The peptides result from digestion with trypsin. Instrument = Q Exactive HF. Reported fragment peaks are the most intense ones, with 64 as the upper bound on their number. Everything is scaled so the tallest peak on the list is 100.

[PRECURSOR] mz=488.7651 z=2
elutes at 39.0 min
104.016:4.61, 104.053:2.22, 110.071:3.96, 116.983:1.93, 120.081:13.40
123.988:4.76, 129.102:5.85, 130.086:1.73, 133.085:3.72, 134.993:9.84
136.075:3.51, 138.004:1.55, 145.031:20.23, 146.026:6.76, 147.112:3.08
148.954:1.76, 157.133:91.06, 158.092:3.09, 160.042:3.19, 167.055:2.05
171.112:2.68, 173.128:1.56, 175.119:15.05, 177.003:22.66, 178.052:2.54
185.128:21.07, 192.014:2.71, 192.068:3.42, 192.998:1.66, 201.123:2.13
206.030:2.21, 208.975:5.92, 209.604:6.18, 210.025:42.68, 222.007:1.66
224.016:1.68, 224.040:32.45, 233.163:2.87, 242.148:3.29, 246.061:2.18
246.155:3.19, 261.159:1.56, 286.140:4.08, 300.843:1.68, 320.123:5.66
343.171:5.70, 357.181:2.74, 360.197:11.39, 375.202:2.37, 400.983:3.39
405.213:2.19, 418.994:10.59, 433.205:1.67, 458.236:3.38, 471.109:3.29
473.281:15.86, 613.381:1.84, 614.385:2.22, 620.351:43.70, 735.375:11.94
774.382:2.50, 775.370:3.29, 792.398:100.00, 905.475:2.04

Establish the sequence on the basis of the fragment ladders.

Given a precursor m/z of 488.7651 and a charge of 2+, the neutral mass equals 975.516 Da.

Reading the y ions from the C-terminus, with water plus a proton (19.018) as the start:
y1 175.119: +156.101 = R
y2 246.155: +71.036 = A
y3 360.197: +114.042 = N
y4 473.281: +113.084 = L/I
y5 620.351: +147.070 = F
y6 735.375: +115.024 = D
y7 792.398: +57.023 = G
y8 905.475: +113.077 = L/I
Difference between MH+ and the last y ion: 71.05 = A

b series, read from the N-terminus, beginning at a proton (1.007):
b2 185.128: +184.121 = maybe A + L/I; order not shown
b3 242.148: +57.020 = G

The peptide assignment is ALGDFINAR, for which the calculated mass is 975.514 Da. The masses do not tell L from I, so that choice is not read from the ladders.

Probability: 0.99
Fragment ions: 120.081 (imm. F); 157.133 (a2); 158.092 (y1-17); 171.112 (LG internal); 175.119 (y1); 185.128 (b2); 233.163 (FI-28 internal); 242.148 (b3); 246.155 (y2); 261.159 (FI internal); 286.140 (LGD internal); 320.123 (GDF internal); 343.171 (y3-17); 360.197 (y3); 375.202 (FIN internal); 433.205 (LGDF internal); 473.281 (y4); 620.351 (y5); 735.375 (y6); 774.382 (y7-18); 775.370 (y7-17); 792.398 (y7); 905.475 (y8)